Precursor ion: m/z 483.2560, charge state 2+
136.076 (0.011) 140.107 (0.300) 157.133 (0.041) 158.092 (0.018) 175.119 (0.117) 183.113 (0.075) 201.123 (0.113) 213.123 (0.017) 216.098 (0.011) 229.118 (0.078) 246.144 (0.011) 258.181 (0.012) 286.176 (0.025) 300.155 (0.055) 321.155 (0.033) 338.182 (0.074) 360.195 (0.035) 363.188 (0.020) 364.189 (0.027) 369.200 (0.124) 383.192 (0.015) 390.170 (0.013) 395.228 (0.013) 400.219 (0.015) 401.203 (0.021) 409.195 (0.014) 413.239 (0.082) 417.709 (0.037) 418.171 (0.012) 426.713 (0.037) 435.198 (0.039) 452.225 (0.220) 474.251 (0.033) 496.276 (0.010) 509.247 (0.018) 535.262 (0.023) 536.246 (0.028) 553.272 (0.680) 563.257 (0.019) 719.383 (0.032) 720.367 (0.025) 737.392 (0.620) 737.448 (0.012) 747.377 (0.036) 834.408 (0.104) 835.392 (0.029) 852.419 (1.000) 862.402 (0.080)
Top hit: LDK(+56.03)TNYR, very likely
Modified residues: propionylation on K3
Matched intensity: 84%
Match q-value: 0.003
Measured neutral mass: 964.497 Da
Stretches of unproven order: none
Ion assignments:
136.076 (0.011)[immonium Y] 140.107 (0.300)[none] 157.133 (0.041)[none] 158.092 (0.018)[y1-NH3] 175.119 (0.117)[y1] 183.113 (0.075)[none] 201.123 (0.113)[a2] 213.123 (0.017)[none] 216.098 (0.011)[TN internal] 229.118 (0.078)[b2] 246.144 (0.011)[none] 258.181 (0.012)[K(+56.03)T-CO internal] 286.176 (0.025)[K(+56.03)T internal] 300.155 (0.055)[DK(+56.03) internal] 321.155 (0.033)[y2-NH3] 338.182 (0.074)[y2] 360.195 (0.035)[y5-H2O^2+] 363.188 (0.020)[none] 364.189 (0.027)[none] 369.200 (0.124)[y5^2+] 383.192 (0.015)[DK(+56.03)T-H2O internal] 390.170 (0.013)[none] 395.228 (0.013)[b3-H2O] 400.219 (0.015)[K(+56.03)TN internal] 401.203 (0.021)[DK(+56.03)T internal] 409.195 (0.014)[none] 413.239 (0.082)[b3] 417.709 (0.037)[y6-H2O^2+] 418.171 (0.012)[none] 426.713 (0.037)[y6^2+] 435.198 (0.039)[y3-NH3] 452.225 (0.220)[y3] 474.251 (0.033)[parent-H2O^2+] 496.276 (0.010)[b4-H2O] 509.247 (0.018)[none] 535.262 (0.023)[y4-H2O] 536.246 (0.028)[y4-NH3] 553.272 (0.680)[y4] 563.257 (0.019)[none] 719.383 (0.032)[y5-H2O] 720.367 (0.025)[y5-NH3] 737.392 (0.620)[y5] 737.448 (0.012)[none] 747.377 (0.036)[none] 834.408 (0.104)[y6-H2O] 835.392 (0.029)[y6-NH3] 852.419 (1.000)[y6] 862.402 (0.080)[none]

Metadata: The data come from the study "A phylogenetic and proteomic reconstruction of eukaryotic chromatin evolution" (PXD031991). Recorded for this sample: organism: Acanthamoeba castellanii; extract: acid-extracted histones. Protein cleavage by trypsin. Acquired on Orbitrap Fusion Lumos with HCD.